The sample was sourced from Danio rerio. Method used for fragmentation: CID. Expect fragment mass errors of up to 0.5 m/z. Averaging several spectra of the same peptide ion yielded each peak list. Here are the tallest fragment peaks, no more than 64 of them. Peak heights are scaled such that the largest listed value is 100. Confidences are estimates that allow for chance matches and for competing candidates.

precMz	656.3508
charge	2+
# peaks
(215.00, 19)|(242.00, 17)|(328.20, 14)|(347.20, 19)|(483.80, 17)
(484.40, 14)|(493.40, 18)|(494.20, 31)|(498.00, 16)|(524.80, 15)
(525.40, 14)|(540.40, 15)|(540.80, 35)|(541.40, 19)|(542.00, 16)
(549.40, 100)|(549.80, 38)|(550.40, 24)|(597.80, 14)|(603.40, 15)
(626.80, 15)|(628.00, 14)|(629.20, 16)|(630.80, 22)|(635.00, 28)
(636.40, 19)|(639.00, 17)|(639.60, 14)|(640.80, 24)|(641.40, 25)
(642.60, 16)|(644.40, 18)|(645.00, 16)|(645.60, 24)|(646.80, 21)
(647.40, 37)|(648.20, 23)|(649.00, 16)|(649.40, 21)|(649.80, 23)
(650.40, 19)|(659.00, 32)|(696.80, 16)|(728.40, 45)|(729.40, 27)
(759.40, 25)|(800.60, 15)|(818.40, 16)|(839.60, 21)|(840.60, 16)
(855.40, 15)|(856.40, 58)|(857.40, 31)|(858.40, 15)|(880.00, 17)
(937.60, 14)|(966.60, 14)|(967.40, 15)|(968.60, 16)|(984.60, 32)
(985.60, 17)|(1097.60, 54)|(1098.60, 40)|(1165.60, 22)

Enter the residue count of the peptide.
11 residues long.

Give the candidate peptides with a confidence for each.
TILQQSFFAEK - almost certain, 99%

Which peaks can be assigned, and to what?
328.20: b_3
347.20: y_3
494.20: y_4
549.40: y_9²⁺
641.40: y_5
647.40: parent-H2O²⁺
728.40: y_6
729.40: y_6+i
818.40: b_7
856.40: y_7
857.40: y_7+i
984.60: y_8
985.60: y_8+i
1097.60: y_9
1098.60: y_9+i
1165.60: b_10